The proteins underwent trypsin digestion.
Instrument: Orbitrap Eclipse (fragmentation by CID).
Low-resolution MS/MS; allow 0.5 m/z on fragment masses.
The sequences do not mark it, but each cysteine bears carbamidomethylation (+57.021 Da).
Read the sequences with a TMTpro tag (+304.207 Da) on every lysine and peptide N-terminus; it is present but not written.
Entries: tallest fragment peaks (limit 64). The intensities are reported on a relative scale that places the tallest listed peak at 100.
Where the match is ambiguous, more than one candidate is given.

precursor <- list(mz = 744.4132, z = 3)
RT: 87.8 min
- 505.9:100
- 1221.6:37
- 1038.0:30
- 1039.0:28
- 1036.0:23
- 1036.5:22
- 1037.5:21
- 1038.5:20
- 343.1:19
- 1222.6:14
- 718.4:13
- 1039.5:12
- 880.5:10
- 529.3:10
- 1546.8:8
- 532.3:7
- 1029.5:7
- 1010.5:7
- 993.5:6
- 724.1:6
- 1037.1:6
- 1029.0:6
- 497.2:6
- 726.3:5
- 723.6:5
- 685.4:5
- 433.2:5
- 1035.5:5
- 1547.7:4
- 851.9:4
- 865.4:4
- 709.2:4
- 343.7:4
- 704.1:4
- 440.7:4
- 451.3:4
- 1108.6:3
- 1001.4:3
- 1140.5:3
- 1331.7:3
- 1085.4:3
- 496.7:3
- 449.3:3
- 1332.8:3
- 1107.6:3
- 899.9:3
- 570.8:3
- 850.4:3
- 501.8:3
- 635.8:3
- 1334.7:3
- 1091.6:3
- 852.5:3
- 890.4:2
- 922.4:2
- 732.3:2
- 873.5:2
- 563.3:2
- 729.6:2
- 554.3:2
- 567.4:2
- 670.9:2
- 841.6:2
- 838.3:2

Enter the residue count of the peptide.
Peptide length = 16 residues.

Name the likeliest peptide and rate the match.
QVWFQLDLPDRPVGTR, 0.99

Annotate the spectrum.
  343.1 y6++
  449.3 y8++
  505.9 y9++
  529.3 y5+
  532.3 b2+
  563.3 y10++
  685.4 y6+
  718.4 b3+
  850.4 y14++
  851.9 b11++
  865.4 b4+
  880.5 y8-NH3+
  899.9 y15++
  993.5 b5+
  1010.5 y9+
  1029.0 b15++
  1107.6 y10-H2O+
  1108.6 y10-NH3+
  1221.6 b7+
  1222.6 b7+ M+1
  1334.7 b8+
  1546.8 b10+
  1547.7 b10+ M+1

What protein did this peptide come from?
Regulatory protein (KY5_5875c, A0A291QHH1), residues 123 to 138.